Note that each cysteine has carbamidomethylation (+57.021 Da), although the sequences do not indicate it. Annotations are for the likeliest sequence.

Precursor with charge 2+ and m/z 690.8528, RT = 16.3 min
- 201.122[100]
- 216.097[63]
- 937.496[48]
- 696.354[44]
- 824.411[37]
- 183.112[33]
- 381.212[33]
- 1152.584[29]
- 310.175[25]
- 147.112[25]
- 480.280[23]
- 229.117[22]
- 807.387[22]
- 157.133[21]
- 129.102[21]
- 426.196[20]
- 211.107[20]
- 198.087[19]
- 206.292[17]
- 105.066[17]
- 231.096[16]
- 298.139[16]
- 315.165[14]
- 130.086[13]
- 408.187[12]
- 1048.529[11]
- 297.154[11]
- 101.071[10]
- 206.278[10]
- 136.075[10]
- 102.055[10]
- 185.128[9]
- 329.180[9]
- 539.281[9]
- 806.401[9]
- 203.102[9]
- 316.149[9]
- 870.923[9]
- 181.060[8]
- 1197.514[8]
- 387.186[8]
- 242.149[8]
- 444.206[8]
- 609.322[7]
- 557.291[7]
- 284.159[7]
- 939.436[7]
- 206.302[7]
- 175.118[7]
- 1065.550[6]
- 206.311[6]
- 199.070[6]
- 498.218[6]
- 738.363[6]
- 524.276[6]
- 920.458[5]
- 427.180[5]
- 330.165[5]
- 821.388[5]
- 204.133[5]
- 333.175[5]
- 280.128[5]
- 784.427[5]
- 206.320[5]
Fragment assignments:
147.112	y1
310.175	y2
381.212	y3
480.280	y4
609.322	y5
696.354	y6
824.411	y7
937.496	y8
1065.550	y9
1152.584	y10
229.117	b2
316.149	b3
444.206	b4
557.291	b5
129.102	y1-18
130.086	y1-17
806.401	y7-18
807.387	y7-17
1048.529	y9-17
524.276	y9-18^2
211.107	b2-18
298.139	b3-18
426.196	b4-18
427.180	b4-17
539.281	b5-18
102.055	a1
201.122	a2
198.087	int. SQ-18
216.097	int. SQ
242.149	int. QL
297.154	int. VSQ-18
315.165	int. VSQ
329.180	int. SQL
387.186	int. SEVA
101.071	imm. Q
136.075	imm. Y
Call: EVSQLQSEVAYK
Confidence in the match: 99%
Calculated monoisotopic mass: 1379.6933 Da; Precursor mass error: -1.6 ppm; Explained intensity: 74%; Taxon: Mus musculus; Neutral mass: 1379.691 Da; Order taken from the database: E1-V2

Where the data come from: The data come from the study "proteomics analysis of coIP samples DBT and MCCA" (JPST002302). Species sampled: Mus musculus. Conditions of this sample: treatment: anti-DBT antibody pull-down. The digest was prepared with trypsin. The fragmentation method was HCD, and the measurements were made on Q Exactive.